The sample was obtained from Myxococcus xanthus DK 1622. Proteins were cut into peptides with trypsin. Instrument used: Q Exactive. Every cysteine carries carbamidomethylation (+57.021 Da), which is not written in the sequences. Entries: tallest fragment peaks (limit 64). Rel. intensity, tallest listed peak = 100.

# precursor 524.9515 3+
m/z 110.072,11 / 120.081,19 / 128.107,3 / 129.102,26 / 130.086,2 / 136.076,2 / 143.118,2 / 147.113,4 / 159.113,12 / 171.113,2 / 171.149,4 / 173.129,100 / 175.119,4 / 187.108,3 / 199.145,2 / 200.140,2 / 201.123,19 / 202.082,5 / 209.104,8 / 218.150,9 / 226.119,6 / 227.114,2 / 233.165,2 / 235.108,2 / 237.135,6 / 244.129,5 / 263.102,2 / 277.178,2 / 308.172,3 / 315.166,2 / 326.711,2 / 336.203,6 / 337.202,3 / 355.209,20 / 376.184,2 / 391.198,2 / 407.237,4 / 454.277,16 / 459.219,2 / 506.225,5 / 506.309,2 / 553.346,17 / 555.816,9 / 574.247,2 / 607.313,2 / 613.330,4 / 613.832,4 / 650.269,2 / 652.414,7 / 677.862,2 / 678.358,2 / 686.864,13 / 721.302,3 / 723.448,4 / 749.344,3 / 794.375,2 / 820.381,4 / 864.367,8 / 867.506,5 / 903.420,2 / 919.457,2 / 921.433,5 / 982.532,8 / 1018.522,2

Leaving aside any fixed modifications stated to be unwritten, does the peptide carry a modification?
No reportable modification.

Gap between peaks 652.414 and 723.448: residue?
The gap equals 71.034 and corresponds to alanine (A), which has a residue mass of 71.037.

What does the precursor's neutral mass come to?
Neutral mass = 3 × (m/z − 1.00728) = 1571.833 Da.

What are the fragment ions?
147.113: y1, 218.150: y2, 355.209: y3, 454.277: y4, 553.346: y5, 277.178: y5++, 652.414: y6, 326.711: y6++, 723.448: y7, 867.506: y9, 982.532: y10, 555.816: y11++, 613.330: y12++, 686.864: y13++, 201.123: b2, 921.433: b9, 678.358: b13++, 129.102: y1-H2O, 130.086: y1-NH3, 200.140: y2-H2O, 677.862: y13-H2O++, 903.420: b9-H2O, 173.129: a2, 143.118: AV-CO internal, 171.113: AV internal, 171.149: VV-CO internal, 199.145: VV internal, 209.104: HA internal, 235.108: FD-CO internal, 237.135: VH internal, 244.129: DK internal, 263.102: FD internal, 308.172: VHA internal, 315.166: GSAV internal, 336.203: VVH internal, 376.184: LFD internal, 391.198: FDK internal, 407.237: VVHA internal, 506.225: FDKD internal, 110.072: H immonium, 120.081: F immonium, 613.832: y12++ iso1

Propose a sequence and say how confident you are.
SLFDKDGSAVVVHAK, 99%

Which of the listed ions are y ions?
y1, y2, y3, y4, y5, y6, y7, y9, y10, y11, y12 and y13.

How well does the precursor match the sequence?
The expected m/z is 524.9509, making the error +1.2 ppm.